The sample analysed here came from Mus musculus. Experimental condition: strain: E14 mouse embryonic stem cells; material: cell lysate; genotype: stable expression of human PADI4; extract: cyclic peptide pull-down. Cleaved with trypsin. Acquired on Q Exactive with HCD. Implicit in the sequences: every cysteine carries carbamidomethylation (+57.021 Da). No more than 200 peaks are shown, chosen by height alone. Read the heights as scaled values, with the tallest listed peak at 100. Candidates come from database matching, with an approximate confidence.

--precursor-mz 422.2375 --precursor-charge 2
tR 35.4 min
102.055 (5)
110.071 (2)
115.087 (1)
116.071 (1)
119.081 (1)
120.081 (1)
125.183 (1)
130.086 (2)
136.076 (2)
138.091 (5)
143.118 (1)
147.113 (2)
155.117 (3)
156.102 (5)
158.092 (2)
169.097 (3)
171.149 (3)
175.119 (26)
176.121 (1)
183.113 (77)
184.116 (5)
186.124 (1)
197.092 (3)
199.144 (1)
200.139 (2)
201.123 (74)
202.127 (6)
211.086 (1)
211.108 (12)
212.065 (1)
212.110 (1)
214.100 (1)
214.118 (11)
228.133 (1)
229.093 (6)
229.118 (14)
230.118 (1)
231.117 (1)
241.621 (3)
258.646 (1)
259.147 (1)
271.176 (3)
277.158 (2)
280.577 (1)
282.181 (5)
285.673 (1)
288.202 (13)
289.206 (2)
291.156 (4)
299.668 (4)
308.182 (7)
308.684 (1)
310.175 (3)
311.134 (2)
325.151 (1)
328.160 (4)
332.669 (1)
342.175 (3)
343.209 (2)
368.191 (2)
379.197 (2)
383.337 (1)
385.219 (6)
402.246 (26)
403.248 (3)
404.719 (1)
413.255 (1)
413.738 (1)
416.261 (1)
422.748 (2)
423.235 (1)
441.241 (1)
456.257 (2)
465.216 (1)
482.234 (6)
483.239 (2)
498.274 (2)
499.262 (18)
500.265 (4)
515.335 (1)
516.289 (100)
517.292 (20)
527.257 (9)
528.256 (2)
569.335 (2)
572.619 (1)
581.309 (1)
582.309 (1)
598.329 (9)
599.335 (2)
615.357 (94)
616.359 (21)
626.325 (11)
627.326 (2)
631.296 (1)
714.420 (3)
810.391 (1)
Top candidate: EVVNNIR, strong; alternatively DLVNNLR, very weak
More than one sequence is compatible with the scan.
Error: -0.7 ppm; Share of listed intensity explained: 72%; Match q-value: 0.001; Taxon: Mus musculus; Order taken from the database: none
Interpreted peaks under the best match:
m/z 175.119: y1
m/z 288.202: y2
m/z 402.246: y3
m/z 516.289: y4
m/z 258.646: y4++
m/z 615.357: y5
m/z 308.182: y5++
m/z 714.420: y6
m/z 229.118: b2
m/z 158.092: y1-NH3
m/z 271.176: y2-NH3
m/z 385.219: y3-NH3
m/z 499.262: y4-NH3
m/z 598.329: y5-NH3
m/z 299.668: y5-NH3++
m/z 211.108: b2-H2O
m/z 310.175: b3-H2O
m/z 102.055: a1
m/z 201.123: a2
m/z 171.149: int. VV-CO
m/z 186.124: int. VN-CO
m/z 199.144: int. VV
m/z 200.139: int. NI-CO
m/z 214.118: int. VN
m/z 228.133: int. NI
m/z 229.093: int. NN
m/z 328.160: int. VNN
m/z 342.175: int. NNI
m/z 176.121: y1 isotope
m/z 202.127: a2 isotope
m/z 212.110: b2-H2O isotope
m/z 259.147: y4++ isotope
m/z 289.206: y2 isotope
m/z 308.684: y5++ isotope
m/z 403.248: y3 isotope
m/z 500.265: y4-NH3 isotope
m/z 517.292: y4 isotope
m/z 599.335: y5-NH3 isotope
m/z 616.359: y5 isotope